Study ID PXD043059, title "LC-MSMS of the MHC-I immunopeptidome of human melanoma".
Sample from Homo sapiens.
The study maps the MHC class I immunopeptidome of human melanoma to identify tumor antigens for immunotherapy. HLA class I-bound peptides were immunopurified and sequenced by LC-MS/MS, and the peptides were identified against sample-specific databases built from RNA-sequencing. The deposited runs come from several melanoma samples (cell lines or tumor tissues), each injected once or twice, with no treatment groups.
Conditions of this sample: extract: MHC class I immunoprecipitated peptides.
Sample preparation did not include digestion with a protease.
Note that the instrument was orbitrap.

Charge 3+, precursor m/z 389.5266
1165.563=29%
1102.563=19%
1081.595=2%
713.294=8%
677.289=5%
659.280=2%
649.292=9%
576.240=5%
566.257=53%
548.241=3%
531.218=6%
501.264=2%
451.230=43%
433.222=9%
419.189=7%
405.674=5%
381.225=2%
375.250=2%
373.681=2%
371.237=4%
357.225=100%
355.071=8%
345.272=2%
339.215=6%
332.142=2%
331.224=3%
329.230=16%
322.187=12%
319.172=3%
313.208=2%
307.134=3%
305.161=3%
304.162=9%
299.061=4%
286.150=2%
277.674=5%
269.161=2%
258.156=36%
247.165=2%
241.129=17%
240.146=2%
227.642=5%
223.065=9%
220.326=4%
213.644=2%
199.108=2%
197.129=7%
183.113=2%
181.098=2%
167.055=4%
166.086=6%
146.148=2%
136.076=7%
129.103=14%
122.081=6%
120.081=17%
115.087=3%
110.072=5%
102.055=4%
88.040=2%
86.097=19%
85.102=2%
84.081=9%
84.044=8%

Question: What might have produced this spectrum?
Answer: TRVPM[+15.9949]DERF
Probability correct: 0.99
Could also be: none found

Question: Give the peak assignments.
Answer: y1 = 166.086, y2 = 322.187, y3 = 451.230, y4 = 566.257, y5 = 713.294, y6(2+) = 405.674, b2 = 258.156, b3 = 357.225, b4(2+) = 227.642, y2-NH3 = 305.161, y3-H2O = 433.222, y4-H2O = 548.241, y5-CH4SO = 649.292, b2-H2O = 240.146, b2-NH3 = 241.129, b3-H2O = 339.215, a3 = 329.230, int VP = 197.129, int ER = 286.150, immonium E-H2O = 84.044, immonium D = 88.040, immonium E = 102.055, immonium F = 120.081

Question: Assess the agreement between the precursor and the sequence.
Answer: We calculate m/z 389.5256, so the error is +2.5 ppm.

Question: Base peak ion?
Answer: The ion at m/z 357.225 is b3, corresponding to the first 3 residues (TRV), charge 1+.